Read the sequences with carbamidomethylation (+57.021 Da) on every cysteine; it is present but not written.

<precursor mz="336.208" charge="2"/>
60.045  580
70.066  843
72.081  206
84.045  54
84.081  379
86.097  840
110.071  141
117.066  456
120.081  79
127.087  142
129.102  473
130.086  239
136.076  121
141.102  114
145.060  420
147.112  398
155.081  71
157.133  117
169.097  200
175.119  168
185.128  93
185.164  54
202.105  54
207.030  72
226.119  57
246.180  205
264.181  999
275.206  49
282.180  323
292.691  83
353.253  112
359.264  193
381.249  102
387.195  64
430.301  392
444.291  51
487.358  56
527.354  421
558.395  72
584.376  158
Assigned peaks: 147.112 [y1+], 246.180 [y2+], 359.264 [y3+], 430.301 [y4+], 527.354 [y5+], 264.181 [y5++], 584.376 [y6+], 292.691 [y6++], 145.060 [b2+], 129.102 [y1-H2O+], 130.086 [y1-NH3+], 60.045 [a1+], 117.066 [a2+], 127.087 [internal GP-CO], 141.102 [internal PA-CO], 155.081 [internal GP], 157.133 [internal AL-CO], 169.097 [internal PA], 185.128 [internal AL], 226.119 [internal GPA], 282.180 [internal PAL], 381.249 [internal PALV], 70.066 [imm P], 72.081 [imm V], 84.081 [imm K-NH3], 86.097 [imm L/I]
Rank 1: SGPALVK
Reliability: confident
Calculated monoisotopic mass: 670.4014 Da | Backbone bonds with an ion: 6 of 6 | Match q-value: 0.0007

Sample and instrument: The study covers Macaca mulatta and Rattus norvegicus. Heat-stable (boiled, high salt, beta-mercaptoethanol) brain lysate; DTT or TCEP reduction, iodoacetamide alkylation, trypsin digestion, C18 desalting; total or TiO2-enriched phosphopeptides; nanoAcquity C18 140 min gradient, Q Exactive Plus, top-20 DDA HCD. Sample conditions: material: dorsolateral prefrontal cortex; time: 15.5 years of age; age group: young; extract: heat-stable fraction, total lysate (unenriched). Proteolysis: trypsin.